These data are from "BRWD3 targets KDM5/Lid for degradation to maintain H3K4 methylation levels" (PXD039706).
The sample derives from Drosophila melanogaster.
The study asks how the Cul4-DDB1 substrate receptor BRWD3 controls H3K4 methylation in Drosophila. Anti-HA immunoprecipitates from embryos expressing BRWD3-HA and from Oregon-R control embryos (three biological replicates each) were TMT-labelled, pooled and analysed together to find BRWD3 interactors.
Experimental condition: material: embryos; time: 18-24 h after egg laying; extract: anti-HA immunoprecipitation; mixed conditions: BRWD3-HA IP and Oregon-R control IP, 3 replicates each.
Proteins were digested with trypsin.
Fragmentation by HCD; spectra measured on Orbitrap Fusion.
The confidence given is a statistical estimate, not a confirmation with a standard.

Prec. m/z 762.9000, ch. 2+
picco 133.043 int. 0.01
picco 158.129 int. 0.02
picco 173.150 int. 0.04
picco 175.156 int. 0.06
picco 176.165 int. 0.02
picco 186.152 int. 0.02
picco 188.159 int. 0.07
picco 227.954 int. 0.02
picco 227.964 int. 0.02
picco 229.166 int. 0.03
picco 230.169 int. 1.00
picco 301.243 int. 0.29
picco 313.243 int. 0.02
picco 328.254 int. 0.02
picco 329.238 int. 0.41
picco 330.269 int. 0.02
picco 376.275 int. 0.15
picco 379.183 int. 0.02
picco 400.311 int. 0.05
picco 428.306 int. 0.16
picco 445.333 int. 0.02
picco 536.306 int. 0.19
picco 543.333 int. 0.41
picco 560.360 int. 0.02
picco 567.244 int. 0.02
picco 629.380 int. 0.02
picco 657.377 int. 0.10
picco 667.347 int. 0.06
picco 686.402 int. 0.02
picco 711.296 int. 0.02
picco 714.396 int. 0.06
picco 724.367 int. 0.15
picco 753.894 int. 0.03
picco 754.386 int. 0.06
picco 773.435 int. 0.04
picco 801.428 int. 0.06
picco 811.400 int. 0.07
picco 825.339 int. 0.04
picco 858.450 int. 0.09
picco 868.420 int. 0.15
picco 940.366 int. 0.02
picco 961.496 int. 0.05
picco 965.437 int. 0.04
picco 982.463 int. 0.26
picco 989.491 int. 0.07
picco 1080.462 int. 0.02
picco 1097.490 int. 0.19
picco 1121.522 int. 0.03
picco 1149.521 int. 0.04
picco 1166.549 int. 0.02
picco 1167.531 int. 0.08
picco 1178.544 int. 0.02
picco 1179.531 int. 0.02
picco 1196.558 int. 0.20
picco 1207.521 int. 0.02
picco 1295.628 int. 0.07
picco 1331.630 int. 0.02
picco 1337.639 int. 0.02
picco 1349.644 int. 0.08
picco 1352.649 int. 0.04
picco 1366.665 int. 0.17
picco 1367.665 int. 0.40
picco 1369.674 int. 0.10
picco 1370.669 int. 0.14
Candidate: [+229.1629]-VVDNGSGMC[+57.0215]K[+229.1629] (99%)
Formula: C57[13C]8H111N15[15N]2O20S2; Intensity explained: 73%; Cleavages seen: 9 of 9; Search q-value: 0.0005; Precursor neutral mass: 1523.785 Da; Peptide ends: one end was not made by the enzyme
Peak identities:
133.04 imm C(cam)
230.17 tag ion
301.24 a1
329.24 b1
376.28 y1
400.31 a2
428.31 b2
536.31 y2
543.33 b3
629.38 a4
657.38 b4
667.35 y3
686.40 a5
714.40 b5
724.37 y4
753.89 prec-H2O++
754.39 prec-NH3++
773.44 a6
801.43 b6
811.40 y5
858.45 b7
868.42 y6
961.50 a8
965.44 y7-NH3
982.46 y7
989.49 b8
1080.46 y8-NH3
1097.49 y8
1121.52 a9
1149.52 b9
1178.54 y9-H2O
1179.53 y9-NH3
1196.56 y9